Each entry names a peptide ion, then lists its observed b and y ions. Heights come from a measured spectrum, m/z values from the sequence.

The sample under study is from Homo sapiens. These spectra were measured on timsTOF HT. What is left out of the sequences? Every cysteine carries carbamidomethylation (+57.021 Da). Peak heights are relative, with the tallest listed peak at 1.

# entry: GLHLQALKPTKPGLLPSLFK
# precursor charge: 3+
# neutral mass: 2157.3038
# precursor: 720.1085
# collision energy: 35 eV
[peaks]
> 294.1812=0.538 y2
> 591.3501=0.688 y5
> 805.5056=0.900 y15++
> 861.5305=0.800 b8
> 869.5349=1.000 y16++
> 926.0770=0.425 y17++
> 971.5924=0.675 y9
> 1099.6874=0.450 y10

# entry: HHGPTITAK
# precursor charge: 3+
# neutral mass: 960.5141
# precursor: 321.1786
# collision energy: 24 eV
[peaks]
> 218.1499=0.092 y2
> 265.6271=0.069 b5++
> 275.1251=0.849 b2
> 319.1976=0.494 y3
> 332.1466=1.000 b3
> 344.2054=0.072 y7++
> 429.1993=0.053 b4
> 432.2816=0.106 y4
> 530.2470=0.272 b5
> 533.3293=0.191 y5
> 630.3821=0.075 y6
> 643.3311=0.129 b6
> 687.4036=0.050 y7
> 744.3787=0.054 b7

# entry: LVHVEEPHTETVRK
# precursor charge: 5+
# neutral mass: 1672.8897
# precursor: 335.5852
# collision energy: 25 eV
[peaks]
> 303.2139=0.733 y2
> 402.2823=1.000 y3
> 435.7432=0.978 y7++
> 484.2696=0.556 y8++
> 503.3300=0.411 y4
> 733.4203=0.267 y6
> 870.4792=0.300 y7
> 967.5320=0.411 y8

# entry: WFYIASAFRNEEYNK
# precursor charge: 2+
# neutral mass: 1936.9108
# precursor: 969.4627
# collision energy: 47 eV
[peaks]
> 261.1557=0.798 y2
> 334.1550=0.447 b2
> 424.2191=1.000 y3
> 497.2183=0.968 b3
> 553.2617=0.606 y4
> 610.3024=0.755 b4
> 952.4483=0.351 y7
> 1099.5167=0.330 y8
> 1170.5538=0.500 y9
> 1328.6229=0.670 y11

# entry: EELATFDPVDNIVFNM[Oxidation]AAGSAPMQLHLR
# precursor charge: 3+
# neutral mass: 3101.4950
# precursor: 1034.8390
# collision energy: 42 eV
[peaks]
> 259.0925=0.542 b2
> 288.2030=0.486 y2
> 372.1765=0.467 b3
> 443.2137=0.421 b4
> 538.3460=0.495 y4
> 544.2613=0.738 b5
> 555.2979=0.346 y10++
> 666.4045=0.393 y5
> 691.3297=0.336 b6
> 797.4451=0.402 y6
> 806.3567=0.673 b7
> 830.4083=0.551 y15++
> 879.9426=0.411 y16++
> 894.4978=0.327 y7
> 936.4846=0.355 y17++
> 965.5349=0.458 y8
> 993.5060=0.664 y18++
> 1002.4778=0.421 b9
> 1051.0195=0.682 y19++
> 1052.5670=0.411 y9
> 1100.5537=0.430 y20++
> 1109.5884=0.252 y10
> 1117.5048=0.327 b10
> 1149.0801=0.804 y21++
> 1180.6255=0.234 y11
> 1206.5936=1.000 y22++
> 1231.5477=0.346 b11
> 1280.1278=0.505 y23++
> 1330.6516=0.561 y24++
> 1344.6318=0.636 b12
> 1366.1702=0.280 y25++
> 1590.7687=0.822 b14

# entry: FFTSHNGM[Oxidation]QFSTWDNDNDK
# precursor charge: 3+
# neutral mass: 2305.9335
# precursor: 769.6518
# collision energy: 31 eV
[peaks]
> 262.1397=0.059 y2
> 295.1441=0.128 b2
> 376.1827=0.088 y3
> 396.1772=0.052 b7++
> 396.1918=0.087 b3
> 453.6830=0.183 y7++
> 469.6949=0.176 b8++
> 483.2238=0.078 b4
> 491.2096=0.130 y4
> 504.2069=0.395 y8++
> 533.7242=0.419 b9++
> 547.7229=0.120 y9++
> 605.2526=0.213 y5
> 607.2584=0.384 b10++
> 620.2827=0.101 b5
> 621.2571=0.158 y10++
> 650.7744=0.486 b11++
> 685.2864=0.121 y11++
> 701.2982=0.118 b12++
> 720.2795=0.779 y6
> 734.3256=0.030 b6
> 758.8041=0.041 y12++
> 787.3148=0.061 y13++
> 791.3471=0.092 b7
> 794.3379=0.092 b13++
> 844.3363=0.050 y14++
> 851.8514=0.161 b14++
> 906.3588=0.833 y7
> 908.8729=0.076 b15++
> 912.8657=0.065 y15++
> 938.3825=0.332 b8
> 956.3818=0.150 y16++
> 966.3863=0.079 b16++
> 1006.9056=0.341 y17++
> 1007.4065=1.000 y8
> 1023.4078=0.045 b17++
> 1066.4410=0.216 b9
> 1080.4398=0.155 y18++
> 1080.9213=0.028 b18++
> 1094.4385=0.832 y9
> 1213.5095=0.152 b10
> 1241.5070=0.187 y10
> 1300.5415=0.061 b11
> 1369.5656=0.109 y11
> 1401.5892=0.030 b12

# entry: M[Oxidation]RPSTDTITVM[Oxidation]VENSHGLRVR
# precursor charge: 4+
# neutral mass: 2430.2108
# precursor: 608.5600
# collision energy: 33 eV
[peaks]
> 534.2889=0.590 y9++
> 583.8231=0.606 y10++
> 589.2762=0.882 b5
> 657.3408=0.725 y11++
> 704.3032=0.441 b6
> 706.8750=0.583 y12++
> 757.3988=1.000 y13++
> 805.3509=0.307 b7
> 918.4349=0.496 b8
> 1019.4826=0.331 b9
> 1118.5510=0.346 b10

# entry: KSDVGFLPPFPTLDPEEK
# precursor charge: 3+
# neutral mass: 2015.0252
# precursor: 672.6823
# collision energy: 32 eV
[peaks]
> 276.1554=0.385 y2
> 374.2054=0.615 b7++
> 422.7318=1.000 b8++
> 430.2296=0.532 b4
> 464.7347=0.789 y8++
> 502.2508=0.569 y4
> 617.2777=0.642 y5
> 634.3195=0.321 b6
> 635.3217=0.468 y11++
> 747.4036=0.661 b7
> 831.4094=0.532 y7
> 844.4564=0.275 b8
> 928.4622=0.422 y8
> 1088.5775=0.385 b10
> 1172.5834=0.569 y10

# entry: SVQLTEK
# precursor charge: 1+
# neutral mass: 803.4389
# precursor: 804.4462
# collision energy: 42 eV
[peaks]
> 276.1554=0.600 y2
> 315.1663=1.000 b3
> 377.2031=0.413 y3
> 428.2504=0.484 b4
> 490.2871=0.310 y4
> 529.2980=0.239 b5
> 618.3457=0.219 y5
> 658.3406=0.348 b6
> 717.4141=0.284 y6

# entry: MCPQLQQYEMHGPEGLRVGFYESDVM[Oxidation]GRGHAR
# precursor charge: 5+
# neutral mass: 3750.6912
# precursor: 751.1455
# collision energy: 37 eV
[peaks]
> 292.0784=0.605 b2
> 383.2150=0.202 y3
> 440.2365=1.000 y4
> 450.2350=0.492 y8++
> 551.2645=0.484 y10++
> 596.3375=0.395 y5
> 697.3175=0.774 y12++
> 983.4893=0.403 y17++
> 1028.4635=0.403 b17++
> 1101.5219=0.693 y10

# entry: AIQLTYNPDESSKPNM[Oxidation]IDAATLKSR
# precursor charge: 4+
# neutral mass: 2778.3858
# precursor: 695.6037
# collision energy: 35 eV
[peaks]
> 313.1870=0.496 b3
> 390.2459=0.359 y3
> 431.2431=1.000 y8++
> 503.3300=0.511 y4
> 527.3188=0.359 b5
> 604.3777=0.336 y5
> 666.8506=0.374 y12++
> 675.4148=0.397 y6
> 690.3821=0.611 b6
> 730.8981=0.718 y13++
> 746.4519=0.511 y7
> 817.9302=0.382 y15++
> 861.4789=0.298 y8
> 882.4515=0.366 y16++
> 939.9649=0.458 y17++
> 974.5629=0.565 y9
> 988.4913=0.756 y18++
> 1045.5128=0.527 y19++
> 1332.6940=0.206 y12

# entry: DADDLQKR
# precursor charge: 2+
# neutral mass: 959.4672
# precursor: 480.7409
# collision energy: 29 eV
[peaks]
> 303.2139=0.411 y2
> 431.2725=0.426 y3
> 544.3566=0.503 y4
> 659.3835=0.518 y5
> 774.4105=1.000 y6
> 845.4476=0.227 y7

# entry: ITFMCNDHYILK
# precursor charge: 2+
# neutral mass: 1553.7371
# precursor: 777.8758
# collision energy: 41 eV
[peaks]
> 260.1969=0.675 y2
> 373.2809=0.542 y3
> 536.3442=0.494 y4
> 673.4032=0.398 y5
> 788.4301=0.626 y6
> 882.3484=1.000 b7
> 902.4730=0.928 y7
> 1019.4073=0.374 b8
> 1062.5037=0.626 y8
> 1182.4707=0.578 b9
> 1193.5442=0.458 y9
> 1295.5547=0.855 b10
> 1340.6125=0.843 y10

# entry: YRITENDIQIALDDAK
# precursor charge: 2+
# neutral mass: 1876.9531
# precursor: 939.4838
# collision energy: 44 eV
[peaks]
> 333.1768=0.701 y3
> 433.2558=0.896 b3
> 448.2038=0.896 y4
> 561.2878=0.948 y5
> 632.3250=0.468 y6
> 745.4091=0.532 y7
> 777.3890=1.000 b6
> 873.4677=0.571 y8
> 892.4159=0.701 b7
> 1005.5000=0.442 b8
> 1101.5786=0.468 y10
> 1133.5586=0.805 b9
> 1246.6426=0.974 b10
> 1317.6797=0.571 b11
> 1660.8177=0.351 b14